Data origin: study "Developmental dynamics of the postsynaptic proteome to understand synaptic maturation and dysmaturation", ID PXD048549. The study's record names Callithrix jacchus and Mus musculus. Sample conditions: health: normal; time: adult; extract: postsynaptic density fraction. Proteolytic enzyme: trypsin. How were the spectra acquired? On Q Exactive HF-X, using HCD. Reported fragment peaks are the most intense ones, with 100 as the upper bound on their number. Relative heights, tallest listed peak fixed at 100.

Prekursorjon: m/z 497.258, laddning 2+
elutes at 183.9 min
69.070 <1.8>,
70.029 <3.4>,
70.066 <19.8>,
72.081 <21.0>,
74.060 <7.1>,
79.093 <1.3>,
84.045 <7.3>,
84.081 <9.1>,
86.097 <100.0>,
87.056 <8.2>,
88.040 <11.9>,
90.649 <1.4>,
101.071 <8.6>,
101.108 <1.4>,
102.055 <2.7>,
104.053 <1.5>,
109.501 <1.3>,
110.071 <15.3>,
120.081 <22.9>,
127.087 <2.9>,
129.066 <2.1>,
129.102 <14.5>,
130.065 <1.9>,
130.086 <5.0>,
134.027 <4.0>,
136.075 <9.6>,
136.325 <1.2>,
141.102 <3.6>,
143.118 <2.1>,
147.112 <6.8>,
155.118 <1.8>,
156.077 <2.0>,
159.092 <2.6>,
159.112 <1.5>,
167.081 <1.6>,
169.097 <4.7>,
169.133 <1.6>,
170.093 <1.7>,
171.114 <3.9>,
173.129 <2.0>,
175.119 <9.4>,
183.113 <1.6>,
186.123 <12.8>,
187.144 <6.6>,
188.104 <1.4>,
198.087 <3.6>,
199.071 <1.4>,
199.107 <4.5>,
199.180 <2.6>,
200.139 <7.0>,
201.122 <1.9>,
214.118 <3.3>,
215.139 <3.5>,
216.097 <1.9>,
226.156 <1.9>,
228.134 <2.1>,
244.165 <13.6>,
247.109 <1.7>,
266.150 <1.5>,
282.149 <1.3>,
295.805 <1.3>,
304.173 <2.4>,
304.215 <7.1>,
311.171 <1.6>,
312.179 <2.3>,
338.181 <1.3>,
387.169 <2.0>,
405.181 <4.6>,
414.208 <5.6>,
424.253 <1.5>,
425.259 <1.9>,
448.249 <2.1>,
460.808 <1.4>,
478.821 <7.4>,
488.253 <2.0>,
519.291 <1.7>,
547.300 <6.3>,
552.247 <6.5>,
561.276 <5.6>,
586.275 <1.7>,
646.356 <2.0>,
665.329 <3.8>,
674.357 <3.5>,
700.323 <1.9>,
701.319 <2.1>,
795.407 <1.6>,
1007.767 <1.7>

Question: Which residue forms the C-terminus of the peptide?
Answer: Lysine (K)

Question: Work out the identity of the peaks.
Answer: 147.112: y1, 244.165: y2, 405.181: y3, 552.247: y4, 665.329: y5, 216.097: b2, 129.102: y1-18, 130.086: y1-17, 226.156: y2-18, 387.169: y3-18, 198.087: b2-18, 199.071: b2-17, 311.171: b3-18, 424.253: b4-18, 101.071: a1, 188.104: a2, 488.253: parent-18^2, 173.129: int SL-28, 183.113: int SL-18, 201.122: int SL, 70.066: immonium P, 84.045: immonium Q-17, 84.081: immonium K-17, 86.097: immonium L/I, 101.108: immonium K, 120.081: immonium F

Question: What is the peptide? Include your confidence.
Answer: QSLLFC[+58.0055]PK (99%)
Likely interfering peptide: RQEFLLNC[+58.0055]LHR, 3+, precursor 496.26. Ions: 175.119: y1, 312.179: y2, 414.208: b3, 425.259: y3, 561.276: b4, 586.275: y4, 674.357: b5